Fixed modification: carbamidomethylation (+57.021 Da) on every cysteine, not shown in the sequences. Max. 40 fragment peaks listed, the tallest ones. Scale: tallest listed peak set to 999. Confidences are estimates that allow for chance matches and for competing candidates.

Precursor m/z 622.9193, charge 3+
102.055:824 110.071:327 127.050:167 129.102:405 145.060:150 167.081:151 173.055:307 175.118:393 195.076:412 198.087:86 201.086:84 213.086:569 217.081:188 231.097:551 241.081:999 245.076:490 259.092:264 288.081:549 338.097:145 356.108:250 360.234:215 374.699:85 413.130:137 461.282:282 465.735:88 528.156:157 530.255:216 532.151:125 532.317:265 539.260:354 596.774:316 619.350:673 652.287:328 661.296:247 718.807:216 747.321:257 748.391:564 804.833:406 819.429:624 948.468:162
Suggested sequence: EEDGDEDEEAESATGKR
Match confidence: 99%
Modified residues: none
Mass error: -2.0 ppm
Share of listed intensity explained: 82%
Protein's organism: Homo sapiens
Peak identities:
102.055,a1
145.060,internal-DG-CO
173.055,internal-DG
175.118,y1
201.086,internal-EA
217.081,internal-ES
231.097,a2
241.081,b2-H2O
245.076,internal-ED
259.092,b2
288.081,internal-DGD
356.108,b3-H2O
360.234,y3
374.699,y7++
413.130,b4-H2O
461.282,y4
465.735,y9-H2O++
528.156,b5-H2O
530.255,y10-H2O++
532.317,y5
539.260,y10++
596.774,y11++
619.350,y6
652.287,y12-H2O++
661.296,y12++
718.807,y13++
747.321,y14++
748.391,y7
804.833,y15++
819.429,y8
948.468,y9

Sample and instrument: Organism: Homo sapiens. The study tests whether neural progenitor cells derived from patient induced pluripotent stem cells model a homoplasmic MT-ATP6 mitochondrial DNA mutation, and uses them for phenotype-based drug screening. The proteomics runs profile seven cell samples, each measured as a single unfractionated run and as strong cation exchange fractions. Sample details: method: strong cation exchange fractionation; extract: strong cation exchange peptide fraction; fraction: SCX fraction 2. The data were collected using HCD fragmentation.